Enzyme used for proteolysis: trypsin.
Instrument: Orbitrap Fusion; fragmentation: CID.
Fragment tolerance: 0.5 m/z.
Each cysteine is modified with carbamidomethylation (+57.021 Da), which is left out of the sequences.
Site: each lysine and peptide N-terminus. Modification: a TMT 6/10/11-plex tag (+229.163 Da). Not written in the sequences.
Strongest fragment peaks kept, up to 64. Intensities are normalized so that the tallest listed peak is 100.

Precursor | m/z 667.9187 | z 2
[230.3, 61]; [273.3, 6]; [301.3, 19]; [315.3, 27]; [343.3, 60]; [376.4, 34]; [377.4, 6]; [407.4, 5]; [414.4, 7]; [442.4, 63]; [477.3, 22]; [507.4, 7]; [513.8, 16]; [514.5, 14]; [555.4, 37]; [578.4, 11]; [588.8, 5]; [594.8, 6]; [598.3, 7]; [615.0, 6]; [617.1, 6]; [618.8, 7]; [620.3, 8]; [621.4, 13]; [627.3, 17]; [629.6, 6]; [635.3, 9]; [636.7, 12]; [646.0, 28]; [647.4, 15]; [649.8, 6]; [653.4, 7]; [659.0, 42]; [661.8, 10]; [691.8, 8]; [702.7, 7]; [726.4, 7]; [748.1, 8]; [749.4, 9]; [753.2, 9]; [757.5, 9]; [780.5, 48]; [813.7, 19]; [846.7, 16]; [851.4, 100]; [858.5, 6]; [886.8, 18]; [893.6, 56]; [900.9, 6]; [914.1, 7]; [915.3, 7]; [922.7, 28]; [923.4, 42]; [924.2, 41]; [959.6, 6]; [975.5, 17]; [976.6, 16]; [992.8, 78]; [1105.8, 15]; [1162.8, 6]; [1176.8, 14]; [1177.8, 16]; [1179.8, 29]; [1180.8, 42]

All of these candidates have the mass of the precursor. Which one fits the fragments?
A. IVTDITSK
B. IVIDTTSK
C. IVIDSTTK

C = IVIDSTTK. b and y ions that find a matching peak: 6 for A, 8 for B and 12 for C.

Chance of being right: 99%
What each peak is: {"315.3": "a(1)", "343.3": "b(1)", "376.4": "y(1)", "377.4": "y(1) isotope", "414.4": "a(2)", "442.4": "b(2)", "477.3": "y(2)", "555.4": "b(3)", "578.4": "y(3)", "647.4": "y(4)-H2O", "659.0": "precursor-H2O++", "757.5": "b(5)", "780.5": "y(5)", "858.5": "b(6)", "893.6": "y(6)", "959.6": "b(7)", "975.5": "y(7)-NH3", "992.8": "y(7)"}